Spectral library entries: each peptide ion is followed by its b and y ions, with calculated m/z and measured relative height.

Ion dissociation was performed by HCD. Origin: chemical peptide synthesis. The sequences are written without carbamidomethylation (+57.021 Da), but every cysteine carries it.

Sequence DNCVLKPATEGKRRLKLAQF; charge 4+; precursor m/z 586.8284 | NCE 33
166.086	90	y1
230.077	46	b2
294.145	2	y2
390.108	36	b3
406.259	2	y10+++
489.176	10	b4
538.986	22	y14+++
581.684	15	y15+++
602.260	3	b5
608.885	8	y10++
619.379	5	y16+++
652.402	11	y17+++
673.407	4	y11++
684.390	9	b18+++
705.745	34	y18+++
723.931	7	y12++
727.076	19	b19+++
743.760	4	y19+++
759.449	6	y13++
807.976	100	y14++
872.023	11	y15++
928.565	14	y16++
978.099	2	y17++

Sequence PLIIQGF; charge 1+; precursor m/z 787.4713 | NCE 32
166.086	6	y1
211.144	91	b2
324.228	100	b3
351.166	9	y3
437.312	18	b4
464.250	6	y4
565.371	8	b5

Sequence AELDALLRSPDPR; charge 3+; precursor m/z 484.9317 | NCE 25
175.119	2	y1
201.087	27	b2
272.172	100	y2
314.171	2	b3
429.198	1	b4
477.280	2	y8++
485.272	1	b9++
500.235	1	b5
512.799	4	y9++
570.312	10	y10++
626.854	29	y11++
691.375	4	y12++
882.504	1	b8

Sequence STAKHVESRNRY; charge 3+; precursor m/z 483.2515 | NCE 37
189.087	14	b2
348.183	46	y5++
412.704	8	y6++
462.238	25	y7++
530.768	100	y8++
594.815	49	y9++
630.334	74	y10++
680.858	9	y11++

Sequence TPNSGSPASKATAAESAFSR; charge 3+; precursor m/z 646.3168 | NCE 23
175.119	2	y1
199.108	20	b2
262.151	4	y2
313.151	2	b3
400.183	20	b4
409.219	16	y3
419.706	2	y8++
464.230	4	b10++
470.230	4	y9++
480.257	18	y4
499.749	31	b11++
544.236	36	b6
550.273	40	b12++
567.289	56	y5
569.796	4	y11++
585.791	33	b13++
613.312	27	y12++
621.310	29	b14++
685.831	36	b15++
696.331	56	y6
697.357	100	y14++
712.326	13	b8
729.347	16	b16++
740.873	20	y15++
764.866	13	b17++
767.368	67	y7
769.384	62	y16++
799.358	11	b9
812.900	44	y17++
838.405	51	y8
869.921	69	y18++
927.453	4	b10
939.453	44	y9
998.490	2	b11
1010.490	27	y10